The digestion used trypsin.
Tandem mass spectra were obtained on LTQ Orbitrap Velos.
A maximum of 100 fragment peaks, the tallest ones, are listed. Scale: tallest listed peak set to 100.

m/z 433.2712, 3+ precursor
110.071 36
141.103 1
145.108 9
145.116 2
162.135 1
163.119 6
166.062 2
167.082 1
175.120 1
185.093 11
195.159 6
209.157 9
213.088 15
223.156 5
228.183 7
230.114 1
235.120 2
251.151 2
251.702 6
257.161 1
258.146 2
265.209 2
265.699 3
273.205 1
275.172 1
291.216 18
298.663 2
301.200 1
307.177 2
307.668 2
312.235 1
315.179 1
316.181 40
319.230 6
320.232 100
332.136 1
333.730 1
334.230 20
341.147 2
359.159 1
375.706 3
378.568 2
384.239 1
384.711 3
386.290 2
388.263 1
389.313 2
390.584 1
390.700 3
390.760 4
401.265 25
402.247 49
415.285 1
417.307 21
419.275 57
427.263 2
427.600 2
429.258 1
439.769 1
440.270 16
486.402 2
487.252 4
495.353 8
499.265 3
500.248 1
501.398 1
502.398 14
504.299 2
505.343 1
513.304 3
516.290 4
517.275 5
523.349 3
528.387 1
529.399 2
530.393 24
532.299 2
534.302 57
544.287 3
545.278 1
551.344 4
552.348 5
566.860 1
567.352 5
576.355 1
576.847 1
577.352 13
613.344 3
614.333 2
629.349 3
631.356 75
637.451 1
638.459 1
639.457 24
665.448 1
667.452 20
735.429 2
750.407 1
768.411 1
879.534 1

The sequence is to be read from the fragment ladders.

The precursor sits at m/z 433.2712 with charge 3+, so the neutral mass is 1296.792 Da.

y series read C-terminus first; origin at water plus a proton (19.018):
y1 291.216: +272.198 = K(+144.10)
y2 419.275: +128.059 = Q
y3 534.302: +115.027 = D
y4 631.356: +97.054 = P
y5 768.411: +137.055 = H
Step from the final y ion to the whole peptide (MH+): 529.39 = a gap that fits K(+144.10) + L/I, after taking off the terminal +144.10 (order open)

Series: b; read from: N-terminus; start: a proton (1.007):
b1 417.307: +416.300 = K(+144.10) with the terminal +144.10
b2 530.393: +113.086 = L/I
b3 667.452: +137.059 = H
b5 879.534: +212.082 = a gap that fits D + P (order open)
From the last b ion to the whole peptide (MH+, less water): 400.25 = a gap that fits K(+144.10) + Q (order open)

(+144.10)-K(+144.10)IHPDQK(+144.10) matches; calculated mass 1296.788 Da. The ladders do not distinguish L from I.

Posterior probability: 99%
Fragment assignments:
110.07,imm H
145.11,intact tag
185.09,int PD-CO
209.16,b1++
213.09,int PD
223.16,int IH-CO
235.12,int HP
251.15,int IH
265.70,b2++
273.21,y1-H2O+
291.22,y1+
307.18,y4-H2O++
307.67,y4-NH3++
316.18,y4++
334.23,b3++
341.15,int PDQ
375.71,y5-H2O++
384.71,y5++
389.31,a1+
401.27,y2-H2O+
402.25,y2-NH3+
417.31,b1+
419.28,y2+
427.26,precursor-H2O+++
427.60,precursor-NH3+++
440.27,b5++
502.40,a2+
504.30,b6++
516.29,y3-H2O+
517.28,y3-NH3+
530.39,b2+
534.30,y3+
613.34,y4-H2O+
614.33,y4-NH3+
631.36,y4+
639.46,a3+
667.45,b3+
750.41,y5-H2O+
768.41,y5+
879.53,b5+